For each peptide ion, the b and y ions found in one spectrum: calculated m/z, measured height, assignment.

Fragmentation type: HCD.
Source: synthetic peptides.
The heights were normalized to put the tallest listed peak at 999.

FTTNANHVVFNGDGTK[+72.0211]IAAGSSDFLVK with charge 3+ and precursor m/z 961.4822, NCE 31
147.113 409 y1
246.181 257 y2
249.123 100 b2
359.265 255 y3
426.727 4 y8^2
443.214 49 b8^2
464.214 22 b4
492.749 40 b9^2
497.764 22 y10^2
506.334 353 y4
535.251 79 b5
621.361 157 y5
654.364 52 y12^2
708.393 216 y6
709.328 112 b13^2
737.839 33 b14^2
786.353 212 b7
788.363 98 b15^2
795.425 278 y7
852.446 999 y8
876.444 11 y17^2
885.421 338 b8
888.421 131 b16^2
923.483 565 y9
984.490 241 b9
994.520 741 y10
1016.000 7 b19^2
1107.604 167 y11
1131.558 20 b10
1302.623 3 b12

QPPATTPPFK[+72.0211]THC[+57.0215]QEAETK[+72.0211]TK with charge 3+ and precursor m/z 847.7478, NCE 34
147.113 266 y1
226.119 244 b2
248.160 414 y2
448.277 370 y3
549.324 659 y4
749.404 346 y6
876.417 999 y13^2
878.447 371 y7

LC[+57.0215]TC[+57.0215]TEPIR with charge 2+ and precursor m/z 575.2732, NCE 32
175.119 208 y1
274.122 233 b2
288.203 15 y2
375.170 32 b3
385.256 268 y3
388.192 36 y6^2
438.716 16 y7^2
514.298 118 y4
518.731 118 y8^2
615.346 206 y5
765.291 7 b6
775.377 322 y6
862.343 2 b7
876.424 999 y7
1036.455 107 y8

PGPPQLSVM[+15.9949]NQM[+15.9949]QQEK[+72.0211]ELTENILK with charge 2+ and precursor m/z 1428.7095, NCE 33
147.113 999 y1
252.134 819 b3
260.197 779 y2
373.281 651 y3
616.366 661 y5
959.541 171 y8

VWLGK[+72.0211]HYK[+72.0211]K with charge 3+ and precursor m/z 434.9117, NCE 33
147.113 392 y1
286.155 269 b2
324.179 141 y4^2
347.229 620 y2
424.237 276 y5^2
452.748 451 y6^2
509.290 774 y7^2
510.292 659 y3
602.330 59 y8^2
647.351 638 y4
847.467 141 y5
904.489 999 y6
1017.573 239 y7

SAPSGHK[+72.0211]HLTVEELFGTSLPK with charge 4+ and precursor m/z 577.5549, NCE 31
147.113 128 y1
159.076 399 b2
244.166 787 y2
256.129 27 b3
343.161 14 b4
357.250 64 y3
375.213 226 y7^2
400.183 99 b5
431.755 22 y8^2
437.712 6 b8^2
444.282 117 y4
494.254 55 b9^2
537.242 11 b6
544.778 70 b10^2
545.329 165 y5
594.312 195 b11^2
602.351 987 y6
658.833 389 b12^2
723.355 999 b13^2
737.358 41 b7
749.419 415 y7
779.897 218 b14^2
853.431 6 b15^2
862.503 40 y8
874.417 33 b8
881.942 8 b16^2
932.465 43 b17^2
987.501 48 b9
991.546 10 y9
1026.542 5 y18^2
1088.548 49 b10
1120.589 5 y10
1187.617 29 b11
1219.657 7 y11
1316.659 13 b12
1433.789 5 y13

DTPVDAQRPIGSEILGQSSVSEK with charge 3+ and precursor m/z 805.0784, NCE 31
147.113 273 y1
217.082 200 b2
276.155 135 y2
314.135 152 b3
363.187 328 y3
413.203 98 b4
462.256 92 y4
467.746 104 y9^2
524.288 68 y10^2
547.285 14 b10^2
549.288 140 y5
575.796 634 b11^2
588.809 31 y11^2
599.267 36 b6
632.325 359 y12^2
636.320 270 y6
683.833 49 b13^2
717.378 94 y14^2
727.326 16 b7
740.376 8 b14^2
764.378 180 y7
765.904 20 y15^2
796.918 139 b15^2
821.400 999 y8
825.428 14 b16^2
843.955 79 y16^2
883.427 12 b8
907.984 20 y17^2
934.484 596 y9
943.503 201 y18^2
976.490 15 b19^2
1001.016 938 y19^2
1047.568 106 y10
1050.550 151 y20^2
1069.540 107 b21^2
1099.077 220 y21^2
1149.600 6 y22^2
1150.585 189 b11
1176.611 16 y11
1237.617 6 b12
1320.664 45 y13
1433.748 55 y14
1479.744 28 b14

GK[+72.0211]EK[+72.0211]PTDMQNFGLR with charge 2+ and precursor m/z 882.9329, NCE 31
175.119 95 y1
258.145 597 b2
288.203 16 y2
345.224 77 y3
387.187 438 b3
492.293 21 y4
541.258 5 y9^2
587.304 120 b4
589.785 123 y10^2
606.336 96 y5
684.356 6 b5
689.843 29 y11^2
734.394 104 y6
785.404 16 b6
854.422 12 y13^2
865.435 201 y7
980.462 65 y8
1031.471 9 b8
1081.510 55 y9
1178.562 999 y10
1378.678 119 y11
1507.721 69 y12

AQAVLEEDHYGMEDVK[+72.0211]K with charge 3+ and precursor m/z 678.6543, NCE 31
136.074 123 immonium Y
147.113 263 y1
200.103 999 b2
271.140 464 b3
281.166 4 y4^2
347.229 370 y2
370.208 57 b4
446.297 136 y3
483.293 18 b5
497.235 7 b9^2
521.250 5 y8^2
561.324 57 y4
578.767 2 b10^2
589.779 68 y9^2
612.335 2 b6
647.293 32 y10^2
672.798 7 b12^2
690.367 65 y5
711.814 56 y11^2
737.319 5 b13^2
776.335 152 y12^2
821.407 18 y6
832.877 281 y13^2
878.429 232 y7
882.411 166 y14^2
917.930 358 y15^2
944.425 3 b16^2
981.959 6 y16^2
1041.492 159 y8
1178.551 79 y9
1293.578 49 y10
1422.621 24 y11
1551.663 29 y12
1588.658 3 b14
1664.747 3 y13
1687.727 1 b15

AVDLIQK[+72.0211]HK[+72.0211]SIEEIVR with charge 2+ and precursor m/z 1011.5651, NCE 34
171.113 125 b2
175.119 247 y1
274.187 74 y2
286.140 822 b3
387.271 119 y3
399.224 495 b4
512.308 145 b5
516.314 147 y4
591.828 105 y9^2
640.366 28 b6
645.357 147 y5
691.886 84 y10^2
755.915 69 y11^2
758.441 88 y6
812.457 139 y12^2
840.483 78 b7
845.473 530 y7
868.999 154 y13^2
926.512 106 y14^2
976.047 26 y15^2
977.541 106 b8
1045.589 573 y8
1177.658 112 b9
1182.648 999 y9
1264.690 32 b10
1382.764 544 y10
1506.816 21 b12
1510.822 593 y11
1623.906 171 y12
1635.859 43 b13
1852.017 23 y14

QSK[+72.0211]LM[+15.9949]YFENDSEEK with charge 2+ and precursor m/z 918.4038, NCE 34
147.113 988 y1
216.098 116 b2
839.397 873 b6
986.465 999 b7
1115.508 610 b8
1229.551 736 b9

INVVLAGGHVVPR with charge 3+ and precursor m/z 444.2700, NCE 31
175.119 140 y1
186.124 669 y3^2
228.134 999 b2
272.172 598 y2
304.187 267 y5^2
327.203 162 b3
332.698 306 y6^2
361.209 381 y7^2
371.240 365 y3
396.727 487 y8^2
426.271 354 b4
453.269 794 y9^2
470.309 179 y4
502.804 505 y10^2
552.338 272 y11^2
607.367 234 y5
664.389 310 y6
721.410 804 y7
724.435 135 b8
792.448 829 y8
905.532 213 y9
1004.600 309 y10

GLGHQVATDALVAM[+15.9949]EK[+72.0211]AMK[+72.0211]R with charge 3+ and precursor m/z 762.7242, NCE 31
171.113 29 b2
175.119 999 y1
228.134 534 b3
253.641 70 y3^2
365.193 244 b4
475.738 259 b10^2
493.252 188 b5
506.276 191 y3
532.280 164 b11^2
577.313 237 y4
592.320 71 b6
690.851 68 b14^2
755.372 70 b15^2
761.884 69 y12^2
764.405 12 b8
777.429 279 y5
879.432 247 b9
906.471 102 y6
950.469 317 b10
1053.507 342 y7
1056.527 21 b19^2
1063.553 219 b11
1124.544 468 y8
1162.621 14 b12
1223.612 68 y9
1509.737 89 b15
1522.760 16 y12